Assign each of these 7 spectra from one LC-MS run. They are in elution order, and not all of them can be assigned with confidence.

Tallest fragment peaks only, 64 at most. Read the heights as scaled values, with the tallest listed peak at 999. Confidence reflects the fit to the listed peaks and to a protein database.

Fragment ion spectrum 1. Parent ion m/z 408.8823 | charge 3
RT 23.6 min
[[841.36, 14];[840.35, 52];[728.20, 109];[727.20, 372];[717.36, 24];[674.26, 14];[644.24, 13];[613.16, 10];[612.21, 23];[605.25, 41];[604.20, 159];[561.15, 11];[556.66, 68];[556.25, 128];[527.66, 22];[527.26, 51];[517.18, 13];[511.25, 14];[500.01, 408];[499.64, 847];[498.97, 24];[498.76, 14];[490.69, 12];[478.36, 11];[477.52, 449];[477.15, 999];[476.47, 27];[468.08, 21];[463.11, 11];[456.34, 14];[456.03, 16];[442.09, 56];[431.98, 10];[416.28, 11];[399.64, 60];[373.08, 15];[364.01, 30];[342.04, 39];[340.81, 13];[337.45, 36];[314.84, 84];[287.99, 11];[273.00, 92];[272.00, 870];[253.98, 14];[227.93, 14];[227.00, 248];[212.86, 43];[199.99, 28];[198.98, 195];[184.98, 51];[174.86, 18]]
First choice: ILDGDRPADPR [65%]; else something else [35%]
Measured neutral mass: 1223.625 Da
Assigned peaks: [(198.98, "a2"), (227.00, "b2"), (272.00, "y2"), (342.04, "b3"), (442.09, "y8++"), (468.08, "b9-H2O++"), (477.15, "b9++"), (499.64, "y9++"), (556.25, "y10++")]

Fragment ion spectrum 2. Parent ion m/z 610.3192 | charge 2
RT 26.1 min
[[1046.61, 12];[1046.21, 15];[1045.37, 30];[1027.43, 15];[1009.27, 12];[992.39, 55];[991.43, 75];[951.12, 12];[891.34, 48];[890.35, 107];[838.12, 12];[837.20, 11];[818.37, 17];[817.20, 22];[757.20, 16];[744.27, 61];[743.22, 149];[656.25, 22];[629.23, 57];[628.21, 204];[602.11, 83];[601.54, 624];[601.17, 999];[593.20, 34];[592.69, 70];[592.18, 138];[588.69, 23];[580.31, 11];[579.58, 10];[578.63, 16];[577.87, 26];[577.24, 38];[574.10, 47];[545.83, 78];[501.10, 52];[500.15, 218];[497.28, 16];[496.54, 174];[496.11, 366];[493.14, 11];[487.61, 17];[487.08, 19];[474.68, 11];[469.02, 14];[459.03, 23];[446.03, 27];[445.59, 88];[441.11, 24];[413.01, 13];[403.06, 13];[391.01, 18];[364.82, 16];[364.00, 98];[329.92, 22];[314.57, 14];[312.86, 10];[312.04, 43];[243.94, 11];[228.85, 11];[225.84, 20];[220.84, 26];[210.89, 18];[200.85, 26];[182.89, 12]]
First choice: EVTFDKPVER [98%]
Chemical formula: C54H86N14O18
Bond coverage: 8 of 9
Measured neutral mass: 1218.624 Da
Order taken from the database: V8-E9
Assigned peaks: [(312.04, "b3-H2O"), (329.92, "b3"), (445.59, "y7++"), (459.03, "b4-H2O"), (496.11, "y8++"), (500.15, "y4"), (501.10, "y4 isotope"), (545.83, "y9++"), (574.10, "b5-H2O"), (592.18, "b5"), (601.17, "precursor-H2O++"), (628.21, "y5"), (629.23, "y5 isotope"), (743.22, "y6"), (744.27, "y6 isotope"), (817.20, "b7"), (890.35, "y7"), (891.34, "y7 isotope"), (991.43, "y8"), (992.39, "y8 isotope"), (1045.37, "b9"), (1046.21, "b9 isotope")]

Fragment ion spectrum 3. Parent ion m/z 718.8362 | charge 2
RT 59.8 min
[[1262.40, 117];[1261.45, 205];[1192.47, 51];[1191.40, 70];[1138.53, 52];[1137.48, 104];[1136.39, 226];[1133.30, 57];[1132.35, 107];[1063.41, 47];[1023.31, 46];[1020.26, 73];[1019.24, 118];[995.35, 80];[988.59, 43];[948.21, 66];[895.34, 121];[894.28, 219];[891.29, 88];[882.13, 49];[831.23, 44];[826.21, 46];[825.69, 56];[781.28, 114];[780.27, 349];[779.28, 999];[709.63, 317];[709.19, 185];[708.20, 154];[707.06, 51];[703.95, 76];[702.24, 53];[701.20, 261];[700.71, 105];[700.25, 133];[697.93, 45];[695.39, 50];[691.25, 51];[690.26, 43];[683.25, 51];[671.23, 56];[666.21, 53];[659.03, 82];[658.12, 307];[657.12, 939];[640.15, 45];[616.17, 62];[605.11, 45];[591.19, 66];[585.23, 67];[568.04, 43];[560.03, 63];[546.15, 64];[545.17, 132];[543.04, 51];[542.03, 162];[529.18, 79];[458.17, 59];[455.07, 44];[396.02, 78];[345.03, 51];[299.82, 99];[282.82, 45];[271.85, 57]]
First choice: EIGGGEGHEGPLER [30%]; else WLDGLDC(cam)SSGVAR as its M+1 isotope [5%]; else something else [65%]
Measured neutral mass: 1435.658 Da
Assigned peaks for the leading candidate: [(299.82, "b3"), (396.02, "b5-H2O"), (683.25, "y6-NH3"), (700.25, "y6"), (709.63, "precursor-H2O++"), (894.28, "y8"), (895.34, "y8 isotope"), (1023.31, "y9"), (1063.41, "y10-NH3")]

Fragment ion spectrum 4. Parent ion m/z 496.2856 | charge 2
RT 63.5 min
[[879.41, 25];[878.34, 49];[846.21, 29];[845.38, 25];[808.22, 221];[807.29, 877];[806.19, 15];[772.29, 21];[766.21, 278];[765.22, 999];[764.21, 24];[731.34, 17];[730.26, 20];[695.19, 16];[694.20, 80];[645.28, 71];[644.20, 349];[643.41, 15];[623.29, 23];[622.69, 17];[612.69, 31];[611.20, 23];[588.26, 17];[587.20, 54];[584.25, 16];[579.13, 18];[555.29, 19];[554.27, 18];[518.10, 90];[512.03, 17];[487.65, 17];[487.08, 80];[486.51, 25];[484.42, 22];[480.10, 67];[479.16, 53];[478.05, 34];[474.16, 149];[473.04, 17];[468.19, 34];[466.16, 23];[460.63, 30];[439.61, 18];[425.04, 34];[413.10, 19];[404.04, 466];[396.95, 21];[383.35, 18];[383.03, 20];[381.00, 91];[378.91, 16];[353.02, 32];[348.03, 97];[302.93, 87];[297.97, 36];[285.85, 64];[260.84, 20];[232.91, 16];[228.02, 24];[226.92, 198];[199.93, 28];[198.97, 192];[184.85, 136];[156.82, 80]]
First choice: ALYGLPVMK [85%]; else something else [15%]
Chemical formula: C47H78N10O11S
Bond coverage: 5 of 8
Measured neutral mass: 990.557 Da
Order taken from the database: G4-L5, P6-M8
Assigned peaks: [(184.85, "b2"), (348.03, "b3"), (404.04, "y7++"), (460.63, "y8++"), (474.16, "y4"), (518.10, "b5"), (644.20, "y6"), (645.28, "y6 isotope"), (807.29, "y7"), (808.22, "y7 isotope"), (845.38, "b8")]

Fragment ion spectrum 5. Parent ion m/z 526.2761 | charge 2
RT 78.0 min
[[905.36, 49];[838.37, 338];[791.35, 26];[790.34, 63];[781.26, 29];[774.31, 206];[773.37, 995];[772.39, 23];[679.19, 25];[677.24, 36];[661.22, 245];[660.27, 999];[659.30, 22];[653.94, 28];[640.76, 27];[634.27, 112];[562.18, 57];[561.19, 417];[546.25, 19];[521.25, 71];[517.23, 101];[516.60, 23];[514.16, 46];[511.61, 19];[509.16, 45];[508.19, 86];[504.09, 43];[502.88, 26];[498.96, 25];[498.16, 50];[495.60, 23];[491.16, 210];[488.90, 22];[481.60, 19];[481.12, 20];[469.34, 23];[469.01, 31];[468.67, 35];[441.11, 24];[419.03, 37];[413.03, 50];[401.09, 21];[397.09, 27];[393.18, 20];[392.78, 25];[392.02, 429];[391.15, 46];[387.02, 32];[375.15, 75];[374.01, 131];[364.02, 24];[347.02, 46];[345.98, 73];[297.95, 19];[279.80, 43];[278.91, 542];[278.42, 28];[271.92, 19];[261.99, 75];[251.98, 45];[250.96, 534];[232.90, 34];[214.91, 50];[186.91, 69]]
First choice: DYIVWLDK [98%]
Chemical formula: C51H74N10O14
Bond coverage: 7 of 7
Measured neutral mass: 1050.538 Da
Order taken from the database: none
Assigned peaks: [(250.96, "a2"), (278.91, "b2"), (364.02, "a3"), (374.01, "b3-H2O"), (392.02, "b3"), (468.67, "y7++"), (491.16, "b4"), (517.23, "precursor-H2O++"), (561.19, "y4"), (562.18, "y4 isotope"), (659.30, "b5-H2O"), (660.27, "y5"), (661.22, "y5 isotope"), (677.24, "b5"), (772.39, "b6-H2O"), (773.37, "y6"), (774.31, "y6 isotope"), (790.34, "b6"), (791.35, "b6 isotope"), (905.36, "b7")]

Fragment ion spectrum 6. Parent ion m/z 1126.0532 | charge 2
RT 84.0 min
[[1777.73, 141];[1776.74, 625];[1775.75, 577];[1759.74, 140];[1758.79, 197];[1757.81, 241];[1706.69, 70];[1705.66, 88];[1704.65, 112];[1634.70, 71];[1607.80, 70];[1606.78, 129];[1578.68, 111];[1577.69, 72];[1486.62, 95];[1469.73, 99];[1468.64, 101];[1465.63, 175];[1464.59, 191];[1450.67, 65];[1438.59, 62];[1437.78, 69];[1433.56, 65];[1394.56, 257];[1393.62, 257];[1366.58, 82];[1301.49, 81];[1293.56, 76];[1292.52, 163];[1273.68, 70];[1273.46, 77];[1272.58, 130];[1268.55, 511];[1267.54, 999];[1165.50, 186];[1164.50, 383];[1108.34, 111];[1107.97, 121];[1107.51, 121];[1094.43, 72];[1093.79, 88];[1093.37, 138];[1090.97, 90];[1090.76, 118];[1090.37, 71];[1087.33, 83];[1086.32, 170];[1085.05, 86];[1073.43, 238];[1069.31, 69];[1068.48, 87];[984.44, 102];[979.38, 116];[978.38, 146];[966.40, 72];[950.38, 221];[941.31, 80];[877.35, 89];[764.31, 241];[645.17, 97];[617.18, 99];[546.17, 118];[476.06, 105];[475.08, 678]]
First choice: unknown
Measured neutral mass: 2250.092 Da

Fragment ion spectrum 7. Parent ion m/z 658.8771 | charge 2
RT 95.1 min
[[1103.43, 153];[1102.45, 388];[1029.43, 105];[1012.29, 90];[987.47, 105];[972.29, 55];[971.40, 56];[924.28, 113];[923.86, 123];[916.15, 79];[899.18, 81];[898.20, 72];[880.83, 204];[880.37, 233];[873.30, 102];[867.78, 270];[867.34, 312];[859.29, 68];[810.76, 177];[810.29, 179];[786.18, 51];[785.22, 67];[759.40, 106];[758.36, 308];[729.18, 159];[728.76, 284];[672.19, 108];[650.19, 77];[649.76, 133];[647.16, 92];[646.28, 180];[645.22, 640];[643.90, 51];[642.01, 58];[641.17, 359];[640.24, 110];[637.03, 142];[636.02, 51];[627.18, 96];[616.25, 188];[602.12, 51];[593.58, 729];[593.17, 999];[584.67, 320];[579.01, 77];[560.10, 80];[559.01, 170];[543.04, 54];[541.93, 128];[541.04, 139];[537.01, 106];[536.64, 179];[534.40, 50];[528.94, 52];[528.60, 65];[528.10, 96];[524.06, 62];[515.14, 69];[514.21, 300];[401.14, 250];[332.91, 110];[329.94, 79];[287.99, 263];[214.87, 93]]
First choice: unidentified
Measured neutral mass: 1315.740 Da

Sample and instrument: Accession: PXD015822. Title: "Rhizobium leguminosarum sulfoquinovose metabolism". The sample derives from Rhizobium cf. leguminosarum. The study examines how Rhizobium leguminosarum metabolises sulfoquinovose by comparing whole-cell proteomes of cultures grown with and without sulfoquinovose. Five biological replicates per growth condition were analysed by label-free quantification. The sample: material: whole cell lysate; treatment: sulfoquinovose. Protein digestion was performed with trypsin. Fragmentation by CID; spectra measured on LTQ Orbitrap Elite. MS2 resolution: low (0.5 m/z tolerance).